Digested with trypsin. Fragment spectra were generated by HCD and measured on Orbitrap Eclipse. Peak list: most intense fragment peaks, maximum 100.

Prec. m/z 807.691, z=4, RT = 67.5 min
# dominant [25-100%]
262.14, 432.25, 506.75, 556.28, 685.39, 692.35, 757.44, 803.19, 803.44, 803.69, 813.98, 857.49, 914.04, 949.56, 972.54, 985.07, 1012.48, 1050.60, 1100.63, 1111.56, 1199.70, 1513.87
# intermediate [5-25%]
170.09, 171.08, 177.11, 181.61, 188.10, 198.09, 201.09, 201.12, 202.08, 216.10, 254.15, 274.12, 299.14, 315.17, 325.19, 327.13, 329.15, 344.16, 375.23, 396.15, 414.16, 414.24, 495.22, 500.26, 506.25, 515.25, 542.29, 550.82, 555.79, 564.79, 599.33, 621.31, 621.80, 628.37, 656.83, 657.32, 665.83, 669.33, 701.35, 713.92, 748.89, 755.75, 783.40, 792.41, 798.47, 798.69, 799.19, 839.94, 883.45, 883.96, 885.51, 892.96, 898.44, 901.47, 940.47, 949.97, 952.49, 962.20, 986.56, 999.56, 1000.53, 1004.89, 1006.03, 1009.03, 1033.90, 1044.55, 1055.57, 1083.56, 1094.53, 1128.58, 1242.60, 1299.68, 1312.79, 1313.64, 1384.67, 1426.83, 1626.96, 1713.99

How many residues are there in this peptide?
A total of 32 residues.

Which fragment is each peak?
262.14: y_2
375.23: y_3
432.25: y_4
628.37: y_6
685.39: y_7
798.47: y_8
885.51: y_9
972.54: y_10
1100.63: y_11
550.82: y_11++
1199.70: y_12
1312.79: y_13
1426.83: y_14
713.92: y_14++
1513.87: y_15
757.44: y_15++
1626.96: y_16
813.98: y_16++
1713.99: y_17
857.49: y_17++
914.04: y_18++
949.56: y_19++
985.07: y_20++
1050.60: y_21++
962.20: y_28+++
1004.89: y_30+++
1033.90: y_31+++
216.10: b_2
344.16: b_4
515.25: b_10++
1128.58: b_11
564.79: b_11++
665.83: b_13++
701.35: b_14++
901.47: b_18++
414.24: y_4-H2O
198.09: b_2-H2O
327.13: b_4-NH3
414.16: b_5-NH3
669.33: b_7-NH3
898.44: b_9-NH3
1012.48: b_10-NH3
506.25: b_10-H2O++
506.75: b_10-NH3++
1111.56: b_11-NH3
555.79: b_11-H2O++
556.28: b_11-NH3++
1242.60: b_12-NH3
621.31: b_12-H2O++
621.80: b_12-NH3++
1313.64: b_13-NH3
656.83: b_13-H2O++
657.32: b_13-NH3++
1384.67: b_14-NH3
692.35: b_14-H2O++
748.89: b_15-H2O++
792.41: b_16-H2O++
892.96: b_18-NH3++
949.97: b_19-NH3++
1006.03: b_20-H2O++
188.10: a_2
803.19: p-H2O++++
803.44: p-NH3++++
201.12: LS internal
202.08: SN internal
254.15: GPV internal
274.12: MAA internal
315.17: ISN internal
500.26: RTQN internal
803.69: p-NH3++++ iso1

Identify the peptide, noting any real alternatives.
QSGASVRTQNVMAALSISNIVKSSLGPVGLDK 99%

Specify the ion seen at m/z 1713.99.
The m/z 1713.99 peak is y_17, meaning the last 17 residues (SISNIVKSSLGPVGLDK), charge 1+.

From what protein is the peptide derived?
T-complex protein 1 subunit alpha (CCT1, P12613), residues 15 to 46.